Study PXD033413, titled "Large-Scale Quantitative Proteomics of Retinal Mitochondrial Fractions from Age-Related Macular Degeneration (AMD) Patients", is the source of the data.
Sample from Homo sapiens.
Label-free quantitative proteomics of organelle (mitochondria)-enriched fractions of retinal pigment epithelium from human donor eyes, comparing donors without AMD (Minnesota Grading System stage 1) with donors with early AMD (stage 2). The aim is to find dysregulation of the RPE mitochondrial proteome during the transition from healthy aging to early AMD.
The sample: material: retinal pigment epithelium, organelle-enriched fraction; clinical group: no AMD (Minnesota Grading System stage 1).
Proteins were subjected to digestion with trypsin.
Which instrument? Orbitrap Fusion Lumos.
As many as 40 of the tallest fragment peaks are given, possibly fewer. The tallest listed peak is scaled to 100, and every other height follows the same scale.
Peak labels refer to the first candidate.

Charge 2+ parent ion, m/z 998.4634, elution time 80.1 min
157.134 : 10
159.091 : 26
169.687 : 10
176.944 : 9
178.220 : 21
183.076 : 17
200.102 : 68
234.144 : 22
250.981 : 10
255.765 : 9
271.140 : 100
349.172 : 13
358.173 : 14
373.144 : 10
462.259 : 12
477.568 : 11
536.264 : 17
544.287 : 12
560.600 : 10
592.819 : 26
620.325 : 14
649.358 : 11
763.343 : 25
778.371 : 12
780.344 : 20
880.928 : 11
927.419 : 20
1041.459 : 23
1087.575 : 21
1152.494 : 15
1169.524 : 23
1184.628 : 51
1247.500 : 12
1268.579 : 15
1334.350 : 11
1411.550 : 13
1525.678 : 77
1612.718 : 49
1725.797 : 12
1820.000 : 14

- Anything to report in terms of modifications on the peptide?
  Yes, list carbamidomethylation on C7 and carbamidomethylation on C12.

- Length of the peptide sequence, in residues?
  The peptide has 18 residues.

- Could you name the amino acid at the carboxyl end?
  K = lysine.

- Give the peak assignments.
  234.144 is y2 +SK; 349.172 is y3 +D; 462.259 is y4 +L; 620.325 is y6 +SA; 780.344 is y7 +C(cam); 927.419 is y8 +F; 1041.459 is y9 +N; 1169.524 is y10 +Q; 1268.579 is y11 +V; 1525.678 is y13 +PC(cam); 763.343 is y13^2+; 1612.718 is y14 +S; 1725.797 is y15 +I; 200.102 is b2 +AQ; 271.140 is b3 +A; 1152.494 is y10-NH3; 183.076 is b2-NH3

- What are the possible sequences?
  AQAISPC(cam)VQNFC(cam)SALDSK
Posterior probability: 0.99

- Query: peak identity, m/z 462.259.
  The peak at m/z 462.259 is y4: the last 4 residues (LDSK), charge 1+.

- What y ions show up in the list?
  y2, y3, y4, y6, y7, y8, y9, y10, y11, y13, y14 and y15.